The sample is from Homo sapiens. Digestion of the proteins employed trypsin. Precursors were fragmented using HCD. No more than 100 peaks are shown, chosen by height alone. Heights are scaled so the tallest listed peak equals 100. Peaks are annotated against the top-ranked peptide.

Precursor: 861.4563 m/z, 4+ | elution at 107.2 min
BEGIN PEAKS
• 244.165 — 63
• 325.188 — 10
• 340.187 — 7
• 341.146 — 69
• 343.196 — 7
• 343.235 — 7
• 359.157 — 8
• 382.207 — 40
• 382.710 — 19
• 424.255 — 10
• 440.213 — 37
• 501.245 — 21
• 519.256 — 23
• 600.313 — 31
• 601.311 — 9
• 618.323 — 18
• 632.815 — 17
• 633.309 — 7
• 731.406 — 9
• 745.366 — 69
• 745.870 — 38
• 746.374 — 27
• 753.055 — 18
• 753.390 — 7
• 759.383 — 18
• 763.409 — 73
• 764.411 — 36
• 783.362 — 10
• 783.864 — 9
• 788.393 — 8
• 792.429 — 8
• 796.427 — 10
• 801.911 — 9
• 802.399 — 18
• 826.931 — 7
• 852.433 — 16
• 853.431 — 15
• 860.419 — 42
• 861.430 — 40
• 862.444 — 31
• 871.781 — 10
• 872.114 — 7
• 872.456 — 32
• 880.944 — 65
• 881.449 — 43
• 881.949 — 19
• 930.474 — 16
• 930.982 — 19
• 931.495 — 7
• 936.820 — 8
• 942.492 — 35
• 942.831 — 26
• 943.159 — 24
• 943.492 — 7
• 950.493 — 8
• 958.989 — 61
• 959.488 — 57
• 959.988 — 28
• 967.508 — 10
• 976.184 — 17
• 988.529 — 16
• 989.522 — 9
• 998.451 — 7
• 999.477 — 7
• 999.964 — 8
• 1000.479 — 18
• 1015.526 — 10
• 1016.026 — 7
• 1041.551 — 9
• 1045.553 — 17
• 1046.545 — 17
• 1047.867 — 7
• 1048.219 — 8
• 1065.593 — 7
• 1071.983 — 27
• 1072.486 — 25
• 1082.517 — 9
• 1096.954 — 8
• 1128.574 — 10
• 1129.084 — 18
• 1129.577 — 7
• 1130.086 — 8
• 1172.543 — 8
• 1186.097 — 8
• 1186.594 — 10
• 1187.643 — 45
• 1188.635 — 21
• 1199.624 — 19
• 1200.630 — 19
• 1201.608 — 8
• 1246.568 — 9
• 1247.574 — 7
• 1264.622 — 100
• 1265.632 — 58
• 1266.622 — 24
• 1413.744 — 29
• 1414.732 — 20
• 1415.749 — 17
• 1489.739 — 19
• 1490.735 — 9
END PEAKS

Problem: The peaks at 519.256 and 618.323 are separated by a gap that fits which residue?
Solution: Gap 99.067: valine (V), residue mass 99.068.

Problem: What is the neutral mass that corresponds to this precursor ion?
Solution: 3441.796 Da, calculated as (m/z − 1.00728) × 4.

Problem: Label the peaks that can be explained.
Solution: 244.17 y2 +PK, 343.24 y3 +V, 1489.74 y14, 745.37 y14^2, 801.91 y15^2 +L, 852.43 y16^2 +T, 880.94 y17^2 +G, 930.47 y18^2 +V, 958.99 y19^2 +G, 1015.53 y20^2 +L, 1128.57 y22^2 +PE, 1186.10 y23^2 +D, 871.78 y25^3 +NK, 942.49 y27^3 +IV, 519.26 b4, 618.32 b5 +V, 731.41 b6 +I, 1187.64 b10, 1413.74 b12 +PE, 792.43 b14^2 +LG, 501.25 b4-H2O, 600.31 b5-H2O, 340.19 internal PEL, 341.15 internal DAGP, 601.31 b5-H2O iso1, 745.87 y14^2 iso1, 746.37 y14^2 iso2, 872.11 y25^3 iso1, 881.45 y17^2 iso1, 881.95 y17^2 iso2, 930.98 y18^2 iso1, 942.83 y27^3 iso1, 943.16 y27^3 iso2, 943.49 y27^3 iso3, 959.49 y19^2 iso1, 959.99 y19^2 iso2, 1016.03 y20^2 iso1, 1129.08 y22^2 iso1, 1129.58 y22^2 iso2, 1130.09 y22^2 iso3, 1186.59 y23^2 iso1, 1490.74 y14 iso1

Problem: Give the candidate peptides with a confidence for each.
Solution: [Carbamyl]-LFNTVIVNKDPELGVGTLPEHDSQDAGPIVPK
P(correct): 0.99

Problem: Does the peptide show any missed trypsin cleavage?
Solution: The sequence shows 1: after K9.

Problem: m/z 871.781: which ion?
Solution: m/z 871.781 represents y25^3, namely the last 25 residues (NKDPELGVGTLPEHDSQDAGPIVPK), charge 3+.